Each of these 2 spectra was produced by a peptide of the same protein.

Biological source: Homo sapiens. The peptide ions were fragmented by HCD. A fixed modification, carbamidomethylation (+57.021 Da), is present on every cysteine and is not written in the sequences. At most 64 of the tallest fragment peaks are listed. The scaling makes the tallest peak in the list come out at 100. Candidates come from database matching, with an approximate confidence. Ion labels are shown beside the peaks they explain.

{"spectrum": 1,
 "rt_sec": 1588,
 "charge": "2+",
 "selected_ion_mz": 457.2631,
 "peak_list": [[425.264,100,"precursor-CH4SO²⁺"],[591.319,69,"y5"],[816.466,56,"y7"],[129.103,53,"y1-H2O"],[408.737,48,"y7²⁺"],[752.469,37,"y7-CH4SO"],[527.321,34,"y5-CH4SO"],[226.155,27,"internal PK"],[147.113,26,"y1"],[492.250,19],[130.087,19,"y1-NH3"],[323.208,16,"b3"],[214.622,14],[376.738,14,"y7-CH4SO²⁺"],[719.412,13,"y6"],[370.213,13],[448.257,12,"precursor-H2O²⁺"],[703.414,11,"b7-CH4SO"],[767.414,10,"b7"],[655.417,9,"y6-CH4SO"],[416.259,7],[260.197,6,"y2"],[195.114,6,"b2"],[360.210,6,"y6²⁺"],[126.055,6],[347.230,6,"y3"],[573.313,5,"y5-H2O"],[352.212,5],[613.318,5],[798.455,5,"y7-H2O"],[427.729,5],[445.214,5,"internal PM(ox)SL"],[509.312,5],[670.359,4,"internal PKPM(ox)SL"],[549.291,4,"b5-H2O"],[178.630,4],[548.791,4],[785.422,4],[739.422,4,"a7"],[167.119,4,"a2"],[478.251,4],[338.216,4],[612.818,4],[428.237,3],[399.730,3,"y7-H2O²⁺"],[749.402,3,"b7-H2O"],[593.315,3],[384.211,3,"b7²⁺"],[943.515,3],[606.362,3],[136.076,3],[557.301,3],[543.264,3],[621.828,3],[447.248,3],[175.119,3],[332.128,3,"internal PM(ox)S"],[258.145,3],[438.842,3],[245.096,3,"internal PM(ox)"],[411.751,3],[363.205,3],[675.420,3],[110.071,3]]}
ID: PPKPM(ox)SLK
Posterior probability: 99%
Also possible: -

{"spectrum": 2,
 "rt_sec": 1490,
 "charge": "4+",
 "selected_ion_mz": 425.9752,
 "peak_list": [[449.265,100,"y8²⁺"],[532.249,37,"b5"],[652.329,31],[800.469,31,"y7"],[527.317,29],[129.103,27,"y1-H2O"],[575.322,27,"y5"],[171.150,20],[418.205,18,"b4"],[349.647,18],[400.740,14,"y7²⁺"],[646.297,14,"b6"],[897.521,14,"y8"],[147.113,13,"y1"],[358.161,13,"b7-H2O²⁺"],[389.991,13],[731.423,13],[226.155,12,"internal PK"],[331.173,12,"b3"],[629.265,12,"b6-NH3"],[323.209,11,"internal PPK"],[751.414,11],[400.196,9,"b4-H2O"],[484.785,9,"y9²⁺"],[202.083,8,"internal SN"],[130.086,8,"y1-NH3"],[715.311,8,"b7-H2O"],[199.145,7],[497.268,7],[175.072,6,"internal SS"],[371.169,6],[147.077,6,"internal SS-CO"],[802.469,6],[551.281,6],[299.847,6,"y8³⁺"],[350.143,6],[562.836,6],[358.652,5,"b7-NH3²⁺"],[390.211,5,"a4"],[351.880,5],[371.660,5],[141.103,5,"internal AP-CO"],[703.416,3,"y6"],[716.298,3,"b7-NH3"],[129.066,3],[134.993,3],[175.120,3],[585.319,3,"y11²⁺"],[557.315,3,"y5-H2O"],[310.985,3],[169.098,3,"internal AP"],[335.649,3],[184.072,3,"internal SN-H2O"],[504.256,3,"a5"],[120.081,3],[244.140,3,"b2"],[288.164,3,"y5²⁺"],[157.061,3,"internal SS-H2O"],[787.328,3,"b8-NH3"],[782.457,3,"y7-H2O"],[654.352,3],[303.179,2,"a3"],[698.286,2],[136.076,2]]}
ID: RSSSNNSAPPKPMSLK
Posterior probability: 99%
Also possible: -

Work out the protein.
T-complex protein 10A homolog 1 (TCP10L, Q8TDR4).

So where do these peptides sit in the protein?
RSSSNNSAPPKPMSLK (156-171), PPKPMSLK (164-171).

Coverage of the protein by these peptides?
Covered: 16 of 215 residues = 7%.